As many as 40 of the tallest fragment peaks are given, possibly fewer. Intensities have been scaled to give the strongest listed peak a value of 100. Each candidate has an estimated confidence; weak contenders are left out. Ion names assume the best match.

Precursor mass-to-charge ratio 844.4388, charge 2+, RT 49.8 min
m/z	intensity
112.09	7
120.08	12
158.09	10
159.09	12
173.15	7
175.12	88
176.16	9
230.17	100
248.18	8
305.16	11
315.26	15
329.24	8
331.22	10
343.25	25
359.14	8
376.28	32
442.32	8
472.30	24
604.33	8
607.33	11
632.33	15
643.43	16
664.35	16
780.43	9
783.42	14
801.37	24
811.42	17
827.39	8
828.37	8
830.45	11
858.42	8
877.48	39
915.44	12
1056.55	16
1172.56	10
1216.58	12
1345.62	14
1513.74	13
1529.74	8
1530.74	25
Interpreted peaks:
Imm-F: 120.08
whole tag: 230.17
b1: 331.22
y1: 376.28
b3: 607.33
b4: 664.35
y4: 780.43
a5: 783.42
b5: 811.42
y5: 877.48
Matches:
1. (tmt)-TFEGFPPC(cam)FK(tmt) (90%)
Formula: C75[13C]8H120N14[15N]2O19S
Intensity explained: 37%
Backbone bonds with an ion: 6 of 9
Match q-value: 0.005
Source protein: Sarcoplasmic calcium-binding protein variant b (SCPb, A0A0B5JGW7)
Location: 94-103
Observed mass: 1686.863 Da
Residues the ladder does not order: F2-E3, P7-F9

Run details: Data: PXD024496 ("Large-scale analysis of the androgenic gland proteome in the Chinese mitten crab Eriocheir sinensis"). Sample origin: Eriocheir sinensis. Digest: trypsin. Fragmentation was carried out by HCD, with Q Exactive HF as the instrument.